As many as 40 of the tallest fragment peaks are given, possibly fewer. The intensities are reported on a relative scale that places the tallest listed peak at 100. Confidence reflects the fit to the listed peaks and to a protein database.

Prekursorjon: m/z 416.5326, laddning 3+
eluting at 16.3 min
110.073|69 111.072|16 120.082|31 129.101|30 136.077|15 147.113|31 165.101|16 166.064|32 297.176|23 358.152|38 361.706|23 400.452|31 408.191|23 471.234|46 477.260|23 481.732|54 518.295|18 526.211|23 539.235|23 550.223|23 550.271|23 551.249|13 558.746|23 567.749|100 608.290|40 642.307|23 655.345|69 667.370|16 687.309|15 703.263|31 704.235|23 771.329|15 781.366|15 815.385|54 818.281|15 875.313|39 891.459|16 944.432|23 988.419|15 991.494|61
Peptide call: IGDFC[Carbamidomethyl]HSNGIK, probability 0.50 / LGDFC[Carbamidomethyl]HSNGIK, probability 0.50
Leucine and isoleucine cannot be told apart here.
Peaks accounted for under the best match:
| m/z | ion |
|---|---|
| 147.113 | y1 |
| 518.295 | y5 |
| 655.345 | y6 |
| 815.385 | y7 |
| 408.191 | y7^2+ |
| 481.732 | y8^2+ |
| 539.235 | y9^2+ |
| 567.749 | y10^2+ |
| 551.249 | b10^2+ |
| 944.432 | y8-H2O |
| 558.746 | y10-H2O^2+ |
| 110.073 | Imm-H |
| 120.082 | Imm-F |

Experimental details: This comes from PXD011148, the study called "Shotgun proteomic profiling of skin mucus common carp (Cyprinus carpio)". Source organism: Cyprinus carpio. Recorded for this sample: material: skin mucus; treatment: Ichthyophthirius multifiliis exposure by cohabitation; time: 1 day post-exposure; group: exposed 1 day. Proteins were cut into peptides with trypsin. Mass spectrometer: TripleTOF 5600.